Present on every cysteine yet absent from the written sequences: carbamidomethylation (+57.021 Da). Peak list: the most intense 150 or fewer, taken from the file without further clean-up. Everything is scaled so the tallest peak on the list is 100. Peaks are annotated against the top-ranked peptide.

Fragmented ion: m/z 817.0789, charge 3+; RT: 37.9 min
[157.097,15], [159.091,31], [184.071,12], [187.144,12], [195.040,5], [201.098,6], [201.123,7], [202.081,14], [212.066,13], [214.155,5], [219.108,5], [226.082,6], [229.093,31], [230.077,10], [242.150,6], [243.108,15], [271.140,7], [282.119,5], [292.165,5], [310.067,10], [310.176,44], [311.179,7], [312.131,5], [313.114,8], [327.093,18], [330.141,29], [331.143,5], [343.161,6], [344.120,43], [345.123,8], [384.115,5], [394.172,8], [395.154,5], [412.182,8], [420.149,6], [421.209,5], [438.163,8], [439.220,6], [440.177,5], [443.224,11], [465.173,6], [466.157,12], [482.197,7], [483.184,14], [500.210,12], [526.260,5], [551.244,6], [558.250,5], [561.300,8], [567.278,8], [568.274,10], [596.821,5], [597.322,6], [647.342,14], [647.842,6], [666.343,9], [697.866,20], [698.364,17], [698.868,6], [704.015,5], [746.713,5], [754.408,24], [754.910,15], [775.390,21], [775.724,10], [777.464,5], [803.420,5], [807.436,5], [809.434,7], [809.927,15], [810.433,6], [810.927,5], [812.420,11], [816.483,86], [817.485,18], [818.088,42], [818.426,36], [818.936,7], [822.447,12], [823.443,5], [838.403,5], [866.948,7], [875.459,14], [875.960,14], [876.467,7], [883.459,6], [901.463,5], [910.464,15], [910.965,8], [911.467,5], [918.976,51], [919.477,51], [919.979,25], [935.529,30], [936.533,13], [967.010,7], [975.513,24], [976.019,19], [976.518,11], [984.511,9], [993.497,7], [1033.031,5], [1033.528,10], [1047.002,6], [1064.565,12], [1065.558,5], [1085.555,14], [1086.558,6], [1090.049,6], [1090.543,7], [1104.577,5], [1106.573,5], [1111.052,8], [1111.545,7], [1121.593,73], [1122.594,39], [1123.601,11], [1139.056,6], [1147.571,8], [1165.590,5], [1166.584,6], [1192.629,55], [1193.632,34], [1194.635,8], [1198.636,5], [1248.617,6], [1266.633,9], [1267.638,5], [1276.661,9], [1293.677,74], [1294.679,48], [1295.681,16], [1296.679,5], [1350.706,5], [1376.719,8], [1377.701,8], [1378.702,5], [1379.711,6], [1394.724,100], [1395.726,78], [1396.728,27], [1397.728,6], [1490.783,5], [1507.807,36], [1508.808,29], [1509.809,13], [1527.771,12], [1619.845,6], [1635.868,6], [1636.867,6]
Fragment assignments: y2 +YK 310.18; y3 +E 439.22; y5 +GA 567.28; y6 +V 666.34; y7 +R 822.45; y8 +L 935.53; y9 +E 1064.57; y10 +G 1121.59; y10++ 561.30; y11 +A 1192.63; y11++ 596.82; y12 +T 1293.68; y12++ 647.34; y13 +T 1394.72; y13++ 697.87; y14 +L 1507.81; y14++ 754.41; y15 +Q 1635.87; y16++ +N 875.46; y17++ +S 918.98; y18++ +I 975.51; y19++ +D 1033.03; y20++ +N 1090.05; b2 +GV 157.10; b3 +N 271.14; b5 +ND 500.21; y2-H2O 292.17; y3-H2O 421.21; y10-NH3 1104.58; y12-NH3 1276.66; y13-H2O 1376.72; y13-NH3 1377.70; y14-NH3 1490.78; y15-H2O++ 809.43; y15-NH3++ 809.93; y16-NH3++ 866.95; y17-NH3++ 910.46; y18-NH3++ 967.01; b5-H2O 482.20; b5-NH3 483.18; int(SN-H2O) 184.07; int(NN-CO) 201.10; int(IS) 201.12; int(SN) 202.08; int(QL-CO) 214.16; int(NN) 229.09; int(ND) 230.08; int(QL) 242.15; int(NQ) 243.11; int(SNQ-H2O) 312.13; int(SNQ) 330.14; int(NDI) 343.16; int(NND) 344.12; int(ISNQ) 443.22; y2 iso1 311.18; int(SNQ) iso1 331.14; int(NND) iso1 345.12; y11++ iso1 597.32; y12++ iso1 647.84; y13++ iso1 698.36; y13++ iso2 698.87; y14++ iso1 754.91; y15-NH3++ iso1 810.43; y15-NH3++ iso2 810.93; y7 iso1 823.44; y16++ iso1 875.96; y16++ iso2 876.47; y17-NH3++ iso1 910.97; y17-NH3++ iso2 911.47; y17++ iso1 919.48; y17++ iso2 919.98; y8 iso1 936.53; y18++ iso1 976.02; y18++ iso2 976.52; y19++ iso1 1033.53; y20++ iso1 1090.54; y10 iso1 1122.59; y10 iso2 1123.60; y11 iso1 1193.63; y11 iso2 1194.64; y12 iso1 1294.68; y12 iso2 1295.68; y12 iso3 1296.68; y13-NH3 iso1 1378.70; y13-NH3 iso2 1379.71; y13 iso1 1395.73; y13 iso2 1396.73; y13 iso3 1397.73; y14 iso1 1508.81; y14 iso2 1509.81; y15 iso1 1636.87
Suggested sequence: GVNNDISNQLTTAGELRVGAEYK
Conf.: 99%
Modified residues: none
Precursor mass error: -3.9 ppm
Intensity explained: 72%
Backbone bonds with an ion: 19 of 22
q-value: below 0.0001
Neutral mass: 2448.215 Da
Order taken from the database: G1-V2, G19-A20, Y22-K23

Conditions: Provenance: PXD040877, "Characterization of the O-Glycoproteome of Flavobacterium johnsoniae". The sample was sourced from Flavobacterium johnsoniae UW101. The sample: strain: UW101; extract: SDS-PAGE gel bands, trypsin digest. Proteins were subjected to digestion with trypsin. Tandem mass spectra were obtained on Orbitrap Fusion Lumos.